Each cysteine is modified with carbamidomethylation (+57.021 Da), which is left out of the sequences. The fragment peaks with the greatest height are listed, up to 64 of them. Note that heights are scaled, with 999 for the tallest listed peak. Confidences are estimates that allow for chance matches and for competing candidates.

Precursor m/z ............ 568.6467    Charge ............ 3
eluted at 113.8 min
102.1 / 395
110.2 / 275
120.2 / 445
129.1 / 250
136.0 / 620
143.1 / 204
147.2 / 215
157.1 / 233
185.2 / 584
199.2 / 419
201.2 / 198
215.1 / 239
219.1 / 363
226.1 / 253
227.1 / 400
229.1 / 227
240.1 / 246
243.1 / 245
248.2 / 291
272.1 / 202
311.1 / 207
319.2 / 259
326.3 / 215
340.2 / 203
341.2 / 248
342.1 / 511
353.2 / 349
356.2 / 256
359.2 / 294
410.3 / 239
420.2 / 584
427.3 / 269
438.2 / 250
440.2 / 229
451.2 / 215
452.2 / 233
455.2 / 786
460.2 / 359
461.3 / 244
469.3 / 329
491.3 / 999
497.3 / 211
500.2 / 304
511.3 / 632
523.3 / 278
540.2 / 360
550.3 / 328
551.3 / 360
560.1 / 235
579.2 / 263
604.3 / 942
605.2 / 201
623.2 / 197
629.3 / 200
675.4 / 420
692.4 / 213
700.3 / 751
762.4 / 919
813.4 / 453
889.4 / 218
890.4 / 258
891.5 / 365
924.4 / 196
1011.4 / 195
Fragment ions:
- y1, 147.2
- y2, 248.2
- y3, 319.2
- y4, 420.2
- y5, 491.3
- y6, 604.3
- y7, 675.4
- y8, 762.4
- y9, 891.5
- b2, 240.1
- b3, 353.2
- b4, 500.2
- b5, 629.3
- b6, 700.3
- b7, 813.4
- b10(2+), 551.3
- y1-18, 129.1
- immonium F, 120.2
- y6+i, 605.2
Proposed peptide: (-18.01)-EKIFEALESALATATK (confidence 50%)

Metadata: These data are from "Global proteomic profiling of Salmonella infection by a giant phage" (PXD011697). In terms of species, the sample is from Salmonella phage SPN3US. Experimental condition: material: cells; medium: M9CA medium with glucose. Digestion of the proteins employed trypsin. Measured on Orbitrap Fusion Lumos. Low-resolution MS/MS; allow 0.5 m/z on fragment masses.